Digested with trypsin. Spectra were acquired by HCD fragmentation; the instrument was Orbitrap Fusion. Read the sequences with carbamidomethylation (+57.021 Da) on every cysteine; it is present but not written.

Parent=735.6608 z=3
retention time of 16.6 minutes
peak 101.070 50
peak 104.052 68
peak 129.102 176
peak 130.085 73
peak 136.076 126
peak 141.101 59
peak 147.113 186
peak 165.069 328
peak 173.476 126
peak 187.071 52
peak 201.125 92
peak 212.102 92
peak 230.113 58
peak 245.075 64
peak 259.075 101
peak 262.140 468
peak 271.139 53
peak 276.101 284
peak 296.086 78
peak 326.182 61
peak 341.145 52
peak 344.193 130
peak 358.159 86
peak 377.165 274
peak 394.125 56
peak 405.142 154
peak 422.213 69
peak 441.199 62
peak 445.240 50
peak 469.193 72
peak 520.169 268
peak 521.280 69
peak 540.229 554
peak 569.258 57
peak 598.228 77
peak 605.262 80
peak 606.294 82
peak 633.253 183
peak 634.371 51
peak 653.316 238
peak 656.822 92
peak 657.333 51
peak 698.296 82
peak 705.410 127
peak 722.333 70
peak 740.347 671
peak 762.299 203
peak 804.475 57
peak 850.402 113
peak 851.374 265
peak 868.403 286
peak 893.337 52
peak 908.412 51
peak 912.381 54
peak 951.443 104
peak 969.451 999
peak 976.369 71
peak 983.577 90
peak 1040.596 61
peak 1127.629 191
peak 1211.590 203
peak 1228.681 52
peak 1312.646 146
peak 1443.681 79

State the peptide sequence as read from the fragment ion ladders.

The precursor has m/z 735.6608 and charge 3+, which gives a neutral mass of 2203.961 Da.

y series (read from the C-terminus; start 19.018, water plus a proton):
y1 147.113: +128.095 = K
y2 262.140: +115.027 = D
y3 377.165: +115.025 = D
y4 540.229: +163.064 = Y
y5 653.316: +113.087 = L/I
y6 740.347: +87.031 = S
y7 868.403: +128.056 = Q
y8 969.451: +101.048 = T
y(n) 1211.590: +242.139 = possibly E + L/I, or K + N (order not shown)
y(n) 1312.646: +101.056 = T
y(n) 1443.681: +131.035 = M
From the final y ion to the whole peptide (MH+): 761.29 = unidentified residues

From a start of one proton (1.007), the b ions read from the N-terminal end:
b2 276.101: +275.094 = possibly M(+15.99) + Q (order not shown)
b3 405.142: +129.041 = E
b4 520.169: +115.027 = D
b5 633.253: +113.084 = L/I
b6 762.299: +129.046 = E
b7 893.337: +131.038 = M

Combined: <gap 275.094>EDLEMT<gap 242.139>TQSLYDDK. These steps give only the mass of each gap. I and L are not distinguished.

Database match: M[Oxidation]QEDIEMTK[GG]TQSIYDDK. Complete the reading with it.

275.094 = M[Oxidation]Q (calculated 275.094)
242.139 = K[GG] (calculated 242.138)
Total: 2203.961 Da calculated, 2203.961 Da from the precursor.

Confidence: 99%
Peaks accounted for: 969.451 (y8+), 740.347 (y6+), 540.229 (y4+), 262.140 (y2+), 868.403 (y7+), 276.101 (b2+), 377.165 (y3+), 520.169 (b4+), 851.374 (y7-NH3+), 653.316 (y5+), 1211.590 (y9+), 762.299 (b6+), 147.113 (y1+), 633.253 (b5+), 129.102 (y1-H2O+), 405.142 (b3+), 1312.646 (y10+), 344.193 (int(TK[GG])), 136.076 (immonium Y), 850.402 (y7-H2O+), 951.443 (y8-H2O+), 259.075 (b2-NH3+), 201.125 (int(SI)), 656.822 (y10++), 212.102 (b2-CH4SO+), 358.159 (int(EDI)), 606.294 (y9++), 698.296 (b6-CH4SO+), 605.262 (a5+), 1443.681 (y11+), 130.085 (y1-NH3+), 976.369 (b8-H2O+), 104.052 (immonium M), 245.075 (int(ED)), 326.182 (int(TK[GG]-H2O)), 230.113 (int(TQ)), 569.258 (b5-CH4SO+), 394.125 (int(YDD)), 341.145 (b3-CH4SO+), 893.337 (b7+), 445.240 (int(TK[GG]T)), 101.070 (immonium Q)